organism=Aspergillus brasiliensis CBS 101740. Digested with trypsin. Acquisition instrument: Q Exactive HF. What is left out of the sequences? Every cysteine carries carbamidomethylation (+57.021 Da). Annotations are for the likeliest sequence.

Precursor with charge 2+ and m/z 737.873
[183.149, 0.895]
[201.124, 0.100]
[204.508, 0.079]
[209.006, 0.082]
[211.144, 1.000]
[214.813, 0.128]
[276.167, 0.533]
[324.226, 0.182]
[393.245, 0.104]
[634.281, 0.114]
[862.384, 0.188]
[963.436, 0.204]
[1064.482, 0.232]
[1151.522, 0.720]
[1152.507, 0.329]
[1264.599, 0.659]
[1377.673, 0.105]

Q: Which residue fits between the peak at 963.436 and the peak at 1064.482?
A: Peak-to-peak difference 101.046; matches threonine (T), residue mass 101.048.

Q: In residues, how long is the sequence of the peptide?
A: A total of 13 residues.

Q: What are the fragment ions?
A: y2 276.17 | y5 634.28 | y7 862.38 | y8 963.44 | y9 1064.48 | y10 1151.52 | y11 1264.60 | y12 1377.67 | b2 211.14 | b3 324.23 | b4-H2O 393.25 | a2 183.15 | internal-IS 201.12

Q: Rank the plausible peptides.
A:
#1 PLISTTEVNEDTR (99%)

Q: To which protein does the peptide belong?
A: Phospho-2-dehydro-3-deoxyheptonate aldolase (ASPBRDRAFT_137439, A0A1L9U532), residues 2 to 14.

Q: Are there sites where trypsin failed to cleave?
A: Missed cleavages: none.